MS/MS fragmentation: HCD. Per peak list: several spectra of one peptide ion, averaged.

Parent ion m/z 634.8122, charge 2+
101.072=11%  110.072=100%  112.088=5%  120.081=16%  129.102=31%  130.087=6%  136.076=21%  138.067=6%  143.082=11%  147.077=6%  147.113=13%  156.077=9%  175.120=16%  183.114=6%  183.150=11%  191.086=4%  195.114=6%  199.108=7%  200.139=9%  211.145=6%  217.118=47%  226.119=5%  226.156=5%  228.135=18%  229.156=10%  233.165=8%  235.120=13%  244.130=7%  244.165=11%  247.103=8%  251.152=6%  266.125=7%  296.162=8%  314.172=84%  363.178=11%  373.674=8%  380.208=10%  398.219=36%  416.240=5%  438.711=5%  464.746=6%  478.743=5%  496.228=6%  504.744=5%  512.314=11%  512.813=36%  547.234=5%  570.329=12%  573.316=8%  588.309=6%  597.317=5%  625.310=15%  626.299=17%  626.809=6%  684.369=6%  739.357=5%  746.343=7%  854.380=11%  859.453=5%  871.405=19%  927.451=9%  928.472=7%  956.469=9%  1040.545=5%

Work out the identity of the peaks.
110.072 [imm. H] | 398.219 [b3] | 136.076 [imm. Y] | 871.405 [y7] | 626.299 [precursor-17^2+] | 120.081 [imm. F] | 625.310 [int(PLNHY)] | 854.380 [y7-17] | 380.208 [b3-18] | 233.165 [a2] | 247.103 [y2] | 626.809 [precursor-17^2+ isotope] | 496.228 [y8-17^2+] | 859.453 [b7] | 739.357 [int(PLNHYN)] | 547.234 [y4] | 504.744 [y8^2+]

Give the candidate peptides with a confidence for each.
FLHPLNHYNN (99%)